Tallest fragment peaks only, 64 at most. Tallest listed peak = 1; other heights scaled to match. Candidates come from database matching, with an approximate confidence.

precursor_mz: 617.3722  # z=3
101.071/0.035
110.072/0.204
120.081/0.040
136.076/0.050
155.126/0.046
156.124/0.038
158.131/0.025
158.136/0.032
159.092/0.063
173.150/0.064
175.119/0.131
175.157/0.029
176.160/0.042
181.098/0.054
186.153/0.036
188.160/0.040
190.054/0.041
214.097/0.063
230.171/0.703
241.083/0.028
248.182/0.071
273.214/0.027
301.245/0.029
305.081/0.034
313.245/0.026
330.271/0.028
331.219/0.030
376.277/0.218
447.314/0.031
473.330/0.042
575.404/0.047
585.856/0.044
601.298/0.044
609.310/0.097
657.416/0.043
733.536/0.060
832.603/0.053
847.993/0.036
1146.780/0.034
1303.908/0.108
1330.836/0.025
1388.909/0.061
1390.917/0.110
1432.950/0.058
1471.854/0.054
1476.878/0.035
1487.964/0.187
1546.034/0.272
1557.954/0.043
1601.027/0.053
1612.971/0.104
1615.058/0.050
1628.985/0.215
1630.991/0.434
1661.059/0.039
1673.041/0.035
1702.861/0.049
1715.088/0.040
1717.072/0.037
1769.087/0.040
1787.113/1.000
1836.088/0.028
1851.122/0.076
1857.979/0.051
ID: [Acetyl]-M[Oxidation]DLENK[TMT6plex]VK[TMT6plex]K[TMT6plex]
Confidence: very likely
Calculated mass: 1849.0952 Da | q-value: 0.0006 | Protein match: Testin (TES, Q9UGI8) | Residues: 1-9 | Taxon: Homo sapiens | Order not fixed by the main ion series: N5-K6
Annotation: 376.277 = y1 | 733.536 = y2 | 832.603 = y3 | 1303.908 = y5 | 1432.950 = y6 | 1546.034 = y7 | 1661.059 = y8 | 190.054 = b1 | 305.081 = b2 | 241.083 = b2-CH4SO | 230.171 = cleaved tag

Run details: The sample comes from Homo sapiens. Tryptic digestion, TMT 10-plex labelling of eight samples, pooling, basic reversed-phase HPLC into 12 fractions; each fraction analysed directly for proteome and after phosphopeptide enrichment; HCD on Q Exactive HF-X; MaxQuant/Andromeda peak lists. Conditions of this sample: strain: iPSC line with NKX2-1 GFP and SFTPC tdTomato reporters; material: iPSC-derived alveolar epithelial type 2 cells; genotype: doxycycline-inducible KRAS G12D in AAVS1; extract: whole proteome; tmt mix: doxycycline vs vehicle. Cleaved with trypsin. Measured on Q Exactive HF-X. These are deconvoluted peaks, so an ion of higher charge, the precursor included, can appear at its 1+ m/z.